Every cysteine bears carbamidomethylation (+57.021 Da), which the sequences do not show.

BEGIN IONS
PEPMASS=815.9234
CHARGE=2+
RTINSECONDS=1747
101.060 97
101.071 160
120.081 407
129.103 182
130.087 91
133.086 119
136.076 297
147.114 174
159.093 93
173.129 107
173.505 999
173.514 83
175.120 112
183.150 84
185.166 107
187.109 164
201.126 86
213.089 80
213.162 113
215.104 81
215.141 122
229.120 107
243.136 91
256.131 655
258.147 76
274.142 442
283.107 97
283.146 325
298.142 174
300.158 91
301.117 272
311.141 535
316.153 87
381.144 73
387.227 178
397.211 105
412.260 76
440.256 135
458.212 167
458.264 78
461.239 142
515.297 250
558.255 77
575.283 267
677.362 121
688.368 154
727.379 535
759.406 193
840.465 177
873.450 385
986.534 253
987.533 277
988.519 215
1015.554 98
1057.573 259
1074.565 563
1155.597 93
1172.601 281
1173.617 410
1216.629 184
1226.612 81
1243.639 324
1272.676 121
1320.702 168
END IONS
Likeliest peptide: YFFVSFIPDGSPVR (near certain)
Modifications: none
Theoretical neutral mass: 1629.8191 Da
Explained intensity: 29%
Bond coverage: 8 of 13
Protein match: Twinfilin-1 (TWF1, P53250)
Residues: 75-88
Species: Saccharomyces cerevisiae
Observed mass: 1629.832 Da
Fragment matches: 175.120 -> y1, 515.297 -> y5, 727.379 -> y7, 840.465 -> y8, 987.533 -> y9, 1074.565 -> y10, 1320.702 -> y12, 311.141 -> b2, 458.212 -> b3, 283.146 -> a2, 120.081 -> imm F, 136.076 -> imm Y

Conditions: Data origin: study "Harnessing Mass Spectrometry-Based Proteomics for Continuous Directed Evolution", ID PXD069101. Source organism: Saccharomyces cerevisiae. The sample: method: nano C18 LC, Orbitrap Fusion DDA, label-free. Enzyme used for proteolysis: trypsin. Dissociation method: HCD.